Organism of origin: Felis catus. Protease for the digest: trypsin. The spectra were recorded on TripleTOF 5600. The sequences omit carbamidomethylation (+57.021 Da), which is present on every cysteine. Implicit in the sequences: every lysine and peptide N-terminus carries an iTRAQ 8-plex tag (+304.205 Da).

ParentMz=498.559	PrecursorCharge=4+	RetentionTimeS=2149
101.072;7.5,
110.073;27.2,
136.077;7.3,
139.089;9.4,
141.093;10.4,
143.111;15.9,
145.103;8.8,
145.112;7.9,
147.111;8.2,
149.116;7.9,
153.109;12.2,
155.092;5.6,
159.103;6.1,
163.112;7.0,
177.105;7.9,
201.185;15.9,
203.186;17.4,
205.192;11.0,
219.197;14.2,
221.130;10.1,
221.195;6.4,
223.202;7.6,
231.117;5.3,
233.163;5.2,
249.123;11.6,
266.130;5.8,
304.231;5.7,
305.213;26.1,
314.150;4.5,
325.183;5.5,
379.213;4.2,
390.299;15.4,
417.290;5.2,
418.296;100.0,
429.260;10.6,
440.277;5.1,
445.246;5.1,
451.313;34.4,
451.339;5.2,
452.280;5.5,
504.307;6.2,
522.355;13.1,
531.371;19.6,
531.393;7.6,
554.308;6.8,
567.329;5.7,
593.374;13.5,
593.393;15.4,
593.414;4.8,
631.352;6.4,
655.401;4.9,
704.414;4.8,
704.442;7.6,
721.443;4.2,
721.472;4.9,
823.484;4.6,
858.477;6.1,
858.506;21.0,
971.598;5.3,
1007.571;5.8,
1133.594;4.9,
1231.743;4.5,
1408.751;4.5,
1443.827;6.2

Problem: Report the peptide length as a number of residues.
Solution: A total of 12 residues.

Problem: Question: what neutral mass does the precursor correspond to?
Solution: First m/z − 1.00728, then × 4: 1990.207 Da.

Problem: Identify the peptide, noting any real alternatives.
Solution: IIQTFLIHQAAK
Match confidence: 99%
Alternative assignments: none

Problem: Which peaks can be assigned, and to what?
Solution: 101.072 imm. Q, 110.073 imm. H, 305.213 tag ion, 390.299 a1, 418.296 b1, 451.313 y1, 522.355 y2, 531.371 b2, 593.393 y3, 704.414 y4-NH3, 721.443 y4, 858.506 y5, 971.598 y6, 1231.743 y8, 1443.827 y10-NH3

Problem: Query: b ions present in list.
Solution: b1 and b2.

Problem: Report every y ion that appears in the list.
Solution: y1, y2, y3, y4, y5, y6 and y8.